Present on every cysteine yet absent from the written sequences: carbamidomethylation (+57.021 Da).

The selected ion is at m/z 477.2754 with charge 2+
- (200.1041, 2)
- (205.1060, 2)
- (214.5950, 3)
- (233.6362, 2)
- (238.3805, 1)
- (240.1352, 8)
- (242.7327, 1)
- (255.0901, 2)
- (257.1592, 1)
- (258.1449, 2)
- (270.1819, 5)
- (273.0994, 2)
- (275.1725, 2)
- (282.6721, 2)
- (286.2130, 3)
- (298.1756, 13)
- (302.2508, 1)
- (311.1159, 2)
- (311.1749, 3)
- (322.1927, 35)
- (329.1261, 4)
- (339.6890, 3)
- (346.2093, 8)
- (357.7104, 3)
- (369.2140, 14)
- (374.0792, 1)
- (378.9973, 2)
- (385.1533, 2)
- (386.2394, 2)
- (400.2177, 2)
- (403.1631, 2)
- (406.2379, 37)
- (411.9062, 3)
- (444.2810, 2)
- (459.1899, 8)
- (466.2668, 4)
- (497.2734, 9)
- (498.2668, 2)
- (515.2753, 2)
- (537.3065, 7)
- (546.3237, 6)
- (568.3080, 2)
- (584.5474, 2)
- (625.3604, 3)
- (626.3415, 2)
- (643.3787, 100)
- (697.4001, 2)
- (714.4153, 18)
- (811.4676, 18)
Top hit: AAPAPK[Lactyl]AQK [0.75]
Labelled peaks:
275.1725 y2
346.2093 y3
546.3237 y4
643.3787 y5
322.1927 y5(2+)
714.4153 y6
357.7104 y6(2+)
811.4676 y7
406.2379 y7(2+)
240.1352 b3
311.1749 b4
257.1592 y2-H2O
258.1449 y2-NH3
200.1041 int. AQ
270.1819 int. PK[Lactyl]-CO
298.1756 int. PK[Lactyl]
369.2140 int. APK[Lactyl]
400.2177 int. K[Lactyl]AQ
466.2668 int. PAPK[Lactyl]
497.2734 int. PK[Lactyl]AQ
537.3065 int. PAPK[Lactyl]A

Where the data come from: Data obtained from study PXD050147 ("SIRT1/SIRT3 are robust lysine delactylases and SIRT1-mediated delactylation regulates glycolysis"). Sample source (organism): Homo sapiens. Recorded for this sample: strain: HepG2; material: cells; health: hepatoblastoma; genotype: SIRT1 knockout; extract: lysine lactylation peptide enrichment (pan anti-Kla). Proteins were cut into peptides with trypsin. Instrument: Q Exactive HF, HCD.